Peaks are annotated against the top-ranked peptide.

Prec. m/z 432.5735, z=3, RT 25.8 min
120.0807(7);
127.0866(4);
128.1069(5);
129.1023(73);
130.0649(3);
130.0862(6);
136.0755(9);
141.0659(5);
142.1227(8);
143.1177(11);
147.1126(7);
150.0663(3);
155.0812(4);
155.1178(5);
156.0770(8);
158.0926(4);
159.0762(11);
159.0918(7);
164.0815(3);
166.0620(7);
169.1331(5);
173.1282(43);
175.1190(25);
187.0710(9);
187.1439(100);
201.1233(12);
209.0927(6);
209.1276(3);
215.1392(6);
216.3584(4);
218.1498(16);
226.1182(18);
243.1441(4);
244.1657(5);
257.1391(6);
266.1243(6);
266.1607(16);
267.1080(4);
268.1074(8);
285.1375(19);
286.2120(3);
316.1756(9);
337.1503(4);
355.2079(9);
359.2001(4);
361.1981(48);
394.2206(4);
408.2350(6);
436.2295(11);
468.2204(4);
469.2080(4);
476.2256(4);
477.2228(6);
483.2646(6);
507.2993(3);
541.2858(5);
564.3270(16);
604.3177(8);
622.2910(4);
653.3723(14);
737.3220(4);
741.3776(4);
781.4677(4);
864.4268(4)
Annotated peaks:
y2 +KA: 218.1498
y3 +H: 355.2079
y5 +GA: 483.2646
y7 +GL: 653.3723
y8 +K: 781.4677
y11++ +GEN: 541.2858
y11+++: 361.1981
b2 +TL: 215.1392
y2-NH3: 201.1233
y4-H2O: 408.2350
a2: 187.1439
a3: 244.1657
internal GAH: 266.1243
internal GAHK: 394.2206
Putative peptide: TLGENKGLGAHKA
Assignment confidence: 0.98
Matched intensity: 35%
Backbone bonds with an ion: 6 of 12
Precursor neutral mass: 1294.699 Da
Order not fixed by the main ion series: T1-L2, G3-N5, G7-L8, G9-A10, K12-A13

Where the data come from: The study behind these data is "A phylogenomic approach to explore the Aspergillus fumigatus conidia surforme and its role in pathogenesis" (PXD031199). Conditions of this sample: material: conidial surface peptides (trypsin shaving); medium: potato dextrose agar. Proteins were proteolysed with trypsin. Acquisition instrument: Q Exactive HF.